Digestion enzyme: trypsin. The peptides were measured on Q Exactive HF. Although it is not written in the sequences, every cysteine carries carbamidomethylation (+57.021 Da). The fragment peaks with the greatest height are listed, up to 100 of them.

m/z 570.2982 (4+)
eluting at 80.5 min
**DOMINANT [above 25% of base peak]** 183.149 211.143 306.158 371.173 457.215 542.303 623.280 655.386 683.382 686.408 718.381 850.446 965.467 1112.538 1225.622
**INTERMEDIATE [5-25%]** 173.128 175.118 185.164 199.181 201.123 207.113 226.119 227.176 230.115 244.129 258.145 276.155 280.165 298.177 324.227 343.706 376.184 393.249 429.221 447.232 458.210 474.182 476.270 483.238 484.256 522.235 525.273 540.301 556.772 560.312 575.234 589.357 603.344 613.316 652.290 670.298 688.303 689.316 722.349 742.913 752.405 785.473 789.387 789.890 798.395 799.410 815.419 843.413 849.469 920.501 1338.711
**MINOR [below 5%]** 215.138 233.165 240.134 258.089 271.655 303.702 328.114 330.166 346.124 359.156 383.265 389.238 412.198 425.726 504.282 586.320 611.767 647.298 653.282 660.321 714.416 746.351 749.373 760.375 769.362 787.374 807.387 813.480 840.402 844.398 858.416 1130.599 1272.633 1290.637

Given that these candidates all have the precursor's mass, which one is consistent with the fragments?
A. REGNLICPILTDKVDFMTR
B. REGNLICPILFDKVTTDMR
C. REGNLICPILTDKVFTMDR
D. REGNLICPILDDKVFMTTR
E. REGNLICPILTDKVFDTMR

B: REGNLICPILFDKVTTDMR. Matched b and y ions by option: 12 for A, 20 for B, 14 for C, 11 for D and 15 for E.

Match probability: 99%
Annotation:
173.128  internal-VT-CO
175.118  y1
183.149  internal-PI-CO
199.181  internal-LI-CO
201.123  internal-VT
211.143  internal-PI
227.176  internal-LI
244.129  internal-DK
258.089  internal-CP
306.158  y2
324.227  internal-PIL
371.173  internal-ICP
376.184  internal-LFD
425.726  y7 2+
429.221  a4
457.215  b4
483.238  y8 2+
484.256  internal-LICP
504.282  internal-LFDK
522.235  y4
556.772  y9 2+
586.320  b15 3+
613.316  y10 2+
623.280  y5
655.386  a6
683.382  b6
714.416  internal-PILFDK
718.381  y12 2+
722.349  y6
789.387  y13-H2O 2+
789.890  y13-NH3 2+
798.395  y13 2+
815.419  a7
843.413  b7
850.446  y7
920.501  b16-H2O 2+
965.467  y8
1112.538  y9
1225.622  y10
1338.711  y11